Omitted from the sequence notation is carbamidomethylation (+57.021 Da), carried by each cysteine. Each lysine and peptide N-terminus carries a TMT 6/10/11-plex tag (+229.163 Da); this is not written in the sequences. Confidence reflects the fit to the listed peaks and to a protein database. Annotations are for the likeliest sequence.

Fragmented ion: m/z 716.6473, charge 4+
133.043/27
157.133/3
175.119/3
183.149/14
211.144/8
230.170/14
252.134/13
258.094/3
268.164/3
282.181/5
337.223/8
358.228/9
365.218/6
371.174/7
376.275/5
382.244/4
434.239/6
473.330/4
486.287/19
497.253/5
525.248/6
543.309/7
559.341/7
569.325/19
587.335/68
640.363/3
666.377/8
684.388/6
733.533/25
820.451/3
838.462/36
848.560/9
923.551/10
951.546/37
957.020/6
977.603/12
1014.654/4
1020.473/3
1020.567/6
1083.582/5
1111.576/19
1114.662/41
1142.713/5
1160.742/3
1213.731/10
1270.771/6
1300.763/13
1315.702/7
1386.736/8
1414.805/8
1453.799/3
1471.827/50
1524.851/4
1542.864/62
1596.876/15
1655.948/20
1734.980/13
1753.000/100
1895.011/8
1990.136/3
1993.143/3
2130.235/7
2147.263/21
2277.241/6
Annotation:
1753.00,y12
587.34,b3
1542.86,y10
1471.83,y9
1114.66,y5
951.55,b7
838.46,b6
133.04,immonium C(cam)
733.53,y2
1655.95,y11
569.33,b3-H2O
486.29,b2
1111.58,b8
230.17,tag ion
183.15,internal PL-CO
1300.76,y7
252.13,internal PPG
1734.98,y12-H2O
977.60,y4
923.55,a7
1213.73,y6
358.23,b1
848.56,y3
1414.81,y8
666.38,b4-H2O
211.14,internal PL
1895.01,y13-H2O
371.17,internal LCP
559.34,a3
957.02,y13 2+
2277.24,y17
525.25,internal PPGLC
365.22,internal PPGL
684.39,b4
376.28,y1
1083.58,a8
282.18,internal PLA
1524.85,y10-H2O
820.45,b6-H2O
268.16,internal PGL
First choice: QQTPPGLCPLAGNSVHEDKK (0.99)
Mods: only the fixed ones
Calculated mass: 2862.5630 Da
Mass error: -1.0 ppm
Bond coverage: 18 of 19
Taxon: Homo sapiens
Precursor neutral mass: 2862.560 Da

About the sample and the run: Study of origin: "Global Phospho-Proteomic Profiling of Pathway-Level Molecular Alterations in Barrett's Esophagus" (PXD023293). The sample was taken from Homo sapiens. Recorded for this sample: material: esophageal biopsy; multiplexed: Barrett's esophagus, paired adjacent normal and non-Barrett's control biopsies. Protease: trypsin. The experiment used Q Exactive HF-X as its mass spectrometer. Charge deconvolution was applied to those fragments whose charge was readable.